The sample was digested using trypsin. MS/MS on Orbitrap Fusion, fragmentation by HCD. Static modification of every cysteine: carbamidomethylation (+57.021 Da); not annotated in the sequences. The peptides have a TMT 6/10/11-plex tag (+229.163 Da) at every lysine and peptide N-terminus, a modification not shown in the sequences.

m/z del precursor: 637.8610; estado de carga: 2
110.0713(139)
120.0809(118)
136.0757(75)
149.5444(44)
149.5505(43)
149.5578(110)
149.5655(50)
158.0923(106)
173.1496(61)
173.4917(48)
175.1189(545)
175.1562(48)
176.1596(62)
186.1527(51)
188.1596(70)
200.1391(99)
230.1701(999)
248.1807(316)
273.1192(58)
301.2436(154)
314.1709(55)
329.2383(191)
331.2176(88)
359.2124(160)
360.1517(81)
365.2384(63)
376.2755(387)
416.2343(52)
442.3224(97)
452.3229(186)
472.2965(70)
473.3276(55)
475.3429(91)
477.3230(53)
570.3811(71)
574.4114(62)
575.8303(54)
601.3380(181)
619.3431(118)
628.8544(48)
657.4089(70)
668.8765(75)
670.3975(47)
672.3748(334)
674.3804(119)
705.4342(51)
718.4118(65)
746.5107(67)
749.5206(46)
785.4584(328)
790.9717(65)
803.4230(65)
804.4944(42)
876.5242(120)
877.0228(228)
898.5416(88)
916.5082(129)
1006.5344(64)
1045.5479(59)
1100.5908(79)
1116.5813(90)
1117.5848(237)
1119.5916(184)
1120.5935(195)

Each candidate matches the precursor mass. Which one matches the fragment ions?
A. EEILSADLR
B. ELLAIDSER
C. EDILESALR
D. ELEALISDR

Option D.

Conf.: confident, 99%
Explained peaks:
y1-NH3	158.0923
y1	175.1189
whole tag	230.1701
y2-NH3	273.1192
int LEA	314.1709
a1	331.2176
b1	359.2124
y3-NH3	360.1517
b2	472.2965
b3	601.3380
prec-H2O 2+	628.8544
b4	672.3748
y6	674.3804
b5	785.4584
y7	803.4230
b6	898.5416
y8	916.5082
b8	1100.5908